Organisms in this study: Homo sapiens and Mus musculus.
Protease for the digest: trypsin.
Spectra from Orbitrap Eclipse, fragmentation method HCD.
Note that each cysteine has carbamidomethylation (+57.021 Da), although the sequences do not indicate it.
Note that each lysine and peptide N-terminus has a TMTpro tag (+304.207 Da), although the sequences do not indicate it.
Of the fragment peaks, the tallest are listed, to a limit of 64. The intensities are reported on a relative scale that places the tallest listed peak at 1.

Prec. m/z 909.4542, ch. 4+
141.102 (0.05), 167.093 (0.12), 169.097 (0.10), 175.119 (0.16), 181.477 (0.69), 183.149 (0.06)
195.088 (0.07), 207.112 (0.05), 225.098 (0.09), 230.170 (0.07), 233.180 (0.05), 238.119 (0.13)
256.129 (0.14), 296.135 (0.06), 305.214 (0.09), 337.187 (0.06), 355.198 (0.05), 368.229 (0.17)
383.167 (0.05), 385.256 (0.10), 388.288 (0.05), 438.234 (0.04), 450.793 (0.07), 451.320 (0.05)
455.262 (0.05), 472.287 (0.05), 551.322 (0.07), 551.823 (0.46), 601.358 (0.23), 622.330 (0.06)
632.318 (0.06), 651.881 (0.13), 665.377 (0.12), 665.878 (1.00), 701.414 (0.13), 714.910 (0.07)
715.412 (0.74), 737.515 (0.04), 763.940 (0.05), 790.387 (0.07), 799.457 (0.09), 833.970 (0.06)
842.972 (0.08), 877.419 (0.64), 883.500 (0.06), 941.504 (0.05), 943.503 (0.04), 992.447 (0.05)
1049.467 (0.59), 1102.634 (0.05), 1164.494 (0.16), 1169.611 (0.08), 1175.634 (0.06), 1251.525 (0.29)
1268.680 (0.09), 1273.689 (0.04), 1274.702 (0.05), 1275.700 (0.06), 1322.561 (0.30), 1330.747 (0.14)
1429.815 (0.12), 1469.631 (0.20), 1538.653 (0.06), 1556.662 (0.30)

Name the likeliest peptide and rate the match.
KYSDVEVPASVTGHSFASDGDSGTCSPLR
Conf.: firm, 99%

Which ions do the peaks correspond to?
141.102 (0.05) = int. PA-28, 167.093 (0.12) = int. GH-28, 169.097 (0.10) = int. PA, 175.119 (0.16) = y1, 181.477 (0.69) = none, 183.149 (0.06) = none
195.088 (0.07) = int. GH, 207.112 (0.05) = none, 225.098 (0.09) = int. HS, 230.170 (0.07) = none, 233.180 (0.05) = none, 238.119 (0.13) = int. PAS-18
256.129 (0.14) = int. PAS, 296.135 (0.06) = int. TGH, 305.214 (0.09) = whole tag, 337.187 (0.06) = none, 355.198 (0.05) = int. VPAS, 368.229 (0.17) = y3-17
383.167 (0.05) = int. TGHS, 385.256 (0.10) = y3, 388.288 (0.05) = none, 438.234 (0.04) = none, 450.793 (0.07) = b2^2, 451.320 (0.05) = none
455.262 (0.05) = y4-17, 472.287 (0.05) = y4, 551.322 (0.07) = none, 551.823 (0.46) = b4^2, 601.358 (0.23) = b5^2, 622.330 (0.06) = none
632.318 (0.06) = y5, 651.881 (0.13) = none, 665.377 (0.12) = none, 665.878 (1.00) = b6^2, 701.414 (0.13) = none, 714.910 (0.07) = none
715.412 (0.74) = b7^2, 737.515 (0.04) = b1, 763.940 (0.05) = b8^2, 790.387 (0.07) = y7, 799.457 (0.09) = b9^2, 833.970 (0.06) = b10-18^2
842.972 (0.08) = b10^2, 877.419 (0.64) = y8, 883.500 (0.06) = b11-18^2, 941.504 (0.05) = none, 943.503 (0.04) = none, 992.447 (0.05) = y9
1049.467 (0.59) = y10, 1102.634 (0.05) = b4, 1164.494 (0.16) = y11, 1169.611 (0.08) = none, 1175.634 (0.06) = none, 1251.525 (0.29) = y12
1268.680 (0.09) = none, 1273.689 (0.04) = none, 1274.702 (0.05) = none, 1275.700 (0.06) = none, 1322.561 (0.30) = y13, 1330.747 (0.14) = b6
1429.815 (0.12) = b7, 1469.631 (0.20) = y14, 1538.653 (0.06) = y15-18, 1556.662 (0.30) = y15

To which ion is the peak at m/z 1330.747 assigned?
The peak at m/z 1330.747 belongs to b6, i.e. the first 6 residues (KYSDVE), charge 1+.

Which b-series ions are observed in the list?
b1, b2, b4, b5, b6, b7, b8, b9 and b10.

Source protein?
Alpha-adducin (Add1, Q9QYC0, Mus musculus), residues 406 to 434.

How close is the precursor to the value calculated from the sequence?
Theoretical m/z = 909.4539, thus error = +0.3 ppm.